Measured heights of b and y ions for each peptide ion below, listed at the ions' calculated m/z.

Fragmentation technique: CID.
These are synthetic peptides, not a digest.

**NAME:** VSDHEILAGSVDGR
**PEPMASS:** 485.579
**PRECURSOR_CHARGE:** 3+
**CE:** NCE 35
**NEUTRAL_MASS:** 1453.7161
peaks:
(590.289, 1000) "y6"
(433.224, 972) "b8++"
(347.167, 718) "y3"
(794.404, 508) "b7"
(397.706, 454) "b7++"
(446.236, 449) "y4"
(661.326, 368) "y7"
(533.268, 366) "y5"
(461.735, 359) "b9++"
(681.320, 294) "b6"
(865.441, 269) "b8"
(505.251, 267) "b10++"
(232.140, 251) "y2"
(331.167, 220) "y7++"
(554.785, 198) "b11++"
(295.648, 180) "y6++"
(612.299, 171) "b12++"
(387.709, 108) "y8++"
(267.138, 106) "y5++"
(922.463, 76) "b9"
(341.164, 51) "b6++"
(678.331, 49) "y13++"
(223.622, 44) "y4++"
(568.236, 39) "b5"
(439.194, 31) "b4"
(187.108, 29) "b2"
(634.815, 26) "y12++"
(1009.495, 26) "b10"
(774.410, 21) "y8"
(508.772, 16) "y10++"
(640.810, 15) "b13++"
(444.251, 14) "y9++"
(175.119, 11) "y1"
(302.135, 9) "b3"
(284.622, 8) "b5++"
(577.302, 4) "y11++"
(1016.537, 1) "y10"
$$$$

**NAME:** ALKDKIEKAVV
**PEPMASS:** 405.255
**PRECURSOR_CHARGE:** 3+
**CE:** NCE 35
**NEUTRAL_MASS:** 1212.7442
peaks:
(515.319, 1000) "y9++"
(548.840, 806) "b10++"
(157.115, 151) "b3++"
(545.329, 117) "y5"
(451.271, 116) "y8++"
(499.306, 111) "b9++"
(329.710, 110) "y6++"
(571.861, 92) "y10++"
(393.758, 89) "y7++"
(556.345, 81) "b5"
(428.250, 76) "b4"
(335.218, 73) "b6++"
(185.128, 73) "b2"
(463.787, 48) "b8++"
(416.287, 31) "y4"
(118.086, 26) "y1"
(658.413, 23) "y6"
(669.429, 22) "b6"
(217.155, 16) "y2"
(313.223, 13) "b3"
(901.535, 13) "y8"
(786.508, 11) "y7"
(798.472, 10) "b7"
(278.676, 8) "b5++"
(926.567, 6) "b8"
(288.192, 3) "y3"
(997.604, 1) "b9"
(214.629, 1) "b4++"
(273.168, 1) "y5++"
(208.647, 1) "y4++"
(399.740, 1) "b7++"
$$$$

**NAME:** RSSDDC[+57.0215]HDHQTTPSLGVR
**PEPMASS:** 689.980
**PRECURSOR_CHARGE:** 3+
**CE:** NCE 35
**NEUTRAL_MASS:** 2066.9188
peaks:
(628.378, 1000) "y6"
(561.226, 918) "b5"
(830.473, 904) "y8"
(973.343, 637) "b8"
(548.299, 625) "y10++"
(754.357, 583) "y13++"
(619.734, 572) "b10++"
(674.342, 563) "y12++"
(721.257, 562) "b6"
(958.532, 502) "y9"
(446.199, 480) "b4"
(605.812, 340) "y11++"
(729.425, 306) "y7"
(487.175, 298) "b8++"
(811.871, 272) "y14++"
(555.705, 270) "b9++"
(947.411, 247) "b17++"
(897.877, 247) "b16++"
(1095.591, 220) "y10"
(869.366, 195) "b15++"
(869.384, 195) "y15++"
(531.325, 170) "y5"
(244.140, 161) "b2"
(858.316, 138) "b7"
(444.293, 130) "y4"
(812.824, 113) "b14++"
(1110.402, 106) "b9"
(331.172, 104) "b3"
(331.209, 104) "y3"
(769.308, 99) "b13++"
(956.416, 97) "y17++"
(274.187, 91) "y2"
(266.166, 75) "y5++"
(361.132, 73) "b6++"
(1210.617, 55) "y11"
(365.216, 47) "y7++"
(281.117, 46) "b5++"
(670.258, 39) "b11++"
$$$$

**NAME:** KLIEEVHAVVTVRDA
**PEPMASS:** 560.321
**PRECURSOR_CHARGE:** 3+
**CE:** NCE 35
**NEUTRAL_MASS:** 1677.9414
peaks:
(775.930, 1000) "y14++"
(460.764, 222) "b8++"
(719.388, 193) "y13++"
(660.367, 168) "y6"
(425.245, 142) "b7++"
(533.804, 134) "y10++"
(759.436, 112) "y7"
(510.298, 107) "b9++"
(830.473, 84) "y8"
(484.270, 75) "y9++"
(484.313, 75) "b4"
(712.424, 49) "b6"
(662.846, 46) "y12++"
(613.356, 45) "b5"
(598.325, 25) "y11++"
(849.483, 21) "b7"
(737.941, 13) "b13++"
(610.356, 12) "b11++"
(967.532, 11) "y9"
(355.270, 11) "b3"
(205.082, 11) "y2"
(361.183, 11) "y3"
(242.186, 10) "b2"
(920.520, 10) "b8"
(1019.588, 4) "b9"
(1066.600, 4) "y10"
(330.687, 3) "y6++"
(1324.686, 2) "y12"
(561.299, 2) "y5"
(1195.643, 1) "y11"
(380.222, 1) "y7++"
(181.095, 1) "y3++"
(281.153, 1) "y5++"
(307.181, 1) "b5++"
$$$$

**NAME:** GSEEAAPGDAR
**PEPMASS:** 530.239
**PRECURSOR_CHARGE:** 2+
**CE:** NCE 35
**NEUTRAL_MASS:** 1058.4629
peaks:
(515.257, 1000) "y5"
(586.294, 372) "y6"
(545.220, 349) "b6"
(474.183, 221) "b5"
(657.331, 189) "y7"
(786.374, 124) "y8"
(403.146, 85) "b4"
(458.212, 74) "y9++"
(258.132, 61) "y5++"
(418.204, 60) "y4"
(246.156, 48) "y2"
(175.119, 47) "y1"
(814.321, 45) "b9"
(885.358, 41) "b10"
(699.294, 40) "b8"
(642.273, 35) "b7"
(501.728, 29) "y10++"
(274.103, 28) "b3"
(329.169, 19) "y7++"
(915.417, 18) "y9"
(361.183, 11) "y3"
(293.651, 3) "y6++"
(145.061, 1) "b2"
$$$$

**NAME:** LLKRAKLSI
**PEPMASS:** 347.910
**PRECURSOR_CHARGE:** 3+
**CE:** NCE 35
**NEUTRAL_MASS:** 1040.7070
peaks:
(464.819, 1000) "y8++"
(408.277, 583) "y7++"
(455.813, 195) "b8++"
(412.297, 59) "b7++"
(227.175, 38) "b2"
(132.102, 27) "y1"
(355.755, 21) "b6++"
(219.134, 17) "y2"
(710.504, 7) "b6"
(256.189, 7) "b4++"
(531.350, 5) "y5"
(460.313, 2) "y4"
(332.218, 1) "y3"
(582.409, 1) "b5"
(511.371, 1) "b4"
(687.451, 1) "y6"
(178.139, 1) "b3++"
(815.546, 1) "y7"
(344.229, 1) "y6++"
(823.588, 1) "b7"
$$$$

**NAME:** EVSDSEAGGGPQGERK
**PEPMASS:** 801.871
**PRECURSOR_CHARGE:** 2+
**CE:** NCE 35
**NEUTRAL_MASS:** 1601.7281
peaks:
(586.786, 1000) "y12++"
(956.491, 417) "y10"
(885.454, 411) "y9"
(687.816, 387) "y14++"
(737.350, 181) "y15++"
(828.432, 174) "y8"
(771.411, 164) "y7"
(1172.565, 147) "y12"
(478.749, 117) "y10++"
(714.389, 109) "y6"
(644.300, 99) "y13++"
(303.214, 93) "y2"
(489.278, 87) "y4"
(1374.624, 82) "y14"
(775.310, 76) "b8"
(1456.630, 72) "b15"
(1085.533, 67) "y11"
(1300.529, 55) "b14"
(728.819, 50) "b15++"
(443.230, 40) "y9++"
(889.353, 31) "b10"
(543.270, 26) "y11++"
(647.252, 23) "b6"
(1171.486, 11) "b13"
(1287.592, 10) "y13"
(617.337, 10) "y5"
(432.257, 9) "y3"
(832.332, 8) "b9"
(1114.465, 8) "b12"
(518.209, 8) "b5"
(718.289, 6) "b7"
(229.118, 4) "b2"
$$$$

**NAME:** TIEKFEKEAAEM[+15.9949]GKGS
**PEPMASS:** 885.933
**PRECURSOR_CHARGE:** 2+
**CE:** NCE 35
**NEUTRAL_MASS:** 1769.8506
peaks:
(804.901, 1000) "b14++"
(833.411, 370) "b15++"
(1276.642, 327) "b11"
(778.867, 302) "y14++"
(714.345, 266) "y13++"
(1147.599, 256) "b10"
(748.388, 253) "b6"
(1076.562, 243) "b9"
(1299.589, 237) "y12"
(1023.478, 228) "y10"
(766.340, 189) "y8"
(695.303, 188) "y7"
(876.483, 181) "b7"
(1152.520, 157) "y11"
(619.345, 153) "b5"
(1005.525, 153) "b8"
(495.223, 121) "y5"
(624.266, 88) "y6"
(1423.677, 83) "b12"
(895.383, 76) "y9"
(348.188, 69) "y4"
(712.342, 54) "b12++"
(472.277, 54) "b4"
(835.409, 50) "y15++"
(344.182, 39) "b3"
(740.853, 34) "b13++"
(1427.683, 33) "y13"
(1556.726, 33) "y14"
(1480.699, 31) "b13"
(291.166, 19) "y3"
(650.298, 17) "y12++"
(638.825, 16) "b11++"
(574.303, 8) "b10++"
(512.242, 8) "y10++"
(448.195, 3) "y9++"
(383.674, 3) "y8++"
(503.266, 1) "b8++"
(1669.810, 1) "y15"
$$$$

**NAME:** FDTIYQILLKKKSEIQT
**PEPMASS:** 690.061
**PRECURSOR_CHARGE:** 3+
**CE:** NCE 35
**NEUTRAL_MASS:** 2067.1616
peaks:
(903.540, 1000) "y15++"
(796.475, 767) "y13++"
(975.059, 309) "b16++"
(853.017, 271) "y14++"
(961.054, 198) "y16++"
(961.568, 198) "y8"
(911.030, 183) "b15++"
(650.914, 131) "y11++"
(854.488, 116) "b14++"
(263.103, 96) "b2"
(714.943, 93) "y12++"
(364.150, 63) "b3"
(833.473, 24) "y7"
(537.830, 24) "y9++"
(705.378, 22) "y6"
(594.372, 22) "y10++"
(477.234, 21) "b4"
(746.450, 20) "b12++"
(640.298, 17) "b5"
(481.287, 16) "y8++"
(881.440, 15) "b7"
(490.251, 13) "y4"
(994.524, 11) "b8"
(577.283, 10) "y5"
(618.355, 8) "b10++"
(417.240, 7) "y7++"
(248.124, 7) "y2"
(768.356, 6) "b6"
(1107.609, 6) "b9"
(361.208, 6) "y3"
(1074.652, 5) "y9"
(1187.736, 3) "y10"
(682.403, 3) "b11++"
(353.193, 3) "y6++"
(1300.820, 2) "y11"
(1235.703, 1) "b10"
(1363.798, 1) "b11"
(1491.893, 1) "b12"
(1591.942, 1) "y13"
(1428.878, 1) "y12"
$$$$

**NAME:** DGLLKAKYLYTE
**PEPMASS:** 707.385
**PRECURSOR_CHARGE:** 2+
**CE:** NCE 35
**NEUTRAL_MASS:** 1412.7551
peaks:
(649.871, 1000) "y11++"
(887.451, 649) "y7"
(286.140, 471) "b3"
(1165.662, 463) "b10"
(1002.598, 458) "b9"
(1015.546, 407) "y8"
(249.108, 258) "y2"
(598.356, 218) "b6"
(633.858, 217) "b11++"
(816.414, 172) "y6"
(889.514, 168) "b8"
(399.224, 168) "b4"
(688.319, 149) "y5"
(583.334, 141) "b10++"
(1128.630, 138) "y9"
(412.171, 130) "y3"
(726.451, 124) "b7"
(564.819, 67) "y9++"
(527.319, 66) "b5"
(508.277, 61) "y8++"
(621.361, 39) "y10++"
(1266.709, 35) "b11"
(525.255, 32) "y4"
(1241.714, 10) "y10"
(444.229, 5) "y7++"
(299.682, 1) "b6++"
$$$$

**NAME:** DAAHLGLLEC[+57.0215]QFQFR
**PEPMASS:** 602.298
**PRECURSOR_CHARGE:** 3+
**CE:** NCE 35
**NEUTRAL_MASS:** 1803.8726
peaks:
(678.324, 1000) "b12++"
(678.357, 1000) "b7"
(742.354, 669) "b13++"
(443.205, 664) "y6++"
(597.314, 569) "y4"
(791.441, 566) "b8"
(540.761, 542) "b10++"
(450.246, 497) "y3"
(815.888, 460) "b14++"
(920.484, 458) "b9"
(725.373, 443) "y5"
(322.187, 423) "y2"
(885.404, 386) "y6"
(507.727, 369) "y7++"
(508.251, 369) "b5"
(460.745, 341) "b9++"
(564.269, 256) "y8++"
(396.224, 200) "b8++"
(1014.446, 107) "y7"
(809.912, 95) "y13++"
(565.273, 87) "b6"
(299.161, 61) "y4++"
(1080.514, 51) "b10"
(363.190, 49) "y5++"
(774.393, 49) "y12++"
(175.119, 40) "y1"
(1208.573, 37) "b11"
(649.322, 34) "y10++"
(705.864, 32) "y11++"
(620.811, 25) "y9++"
(395.167, 22) "b4"
(339.682, 16) "b7++"
(187.071, 10) "b2"
(225.627, 6) "y3++"
(1127.530, 6) "y8"
(258.108, 5) "b3"
(1355.641, 4) "b12"
(198.087, 3) "b4++"
(1240.614, 1) "y9"
(283.140, 1) "b6++"
$$$$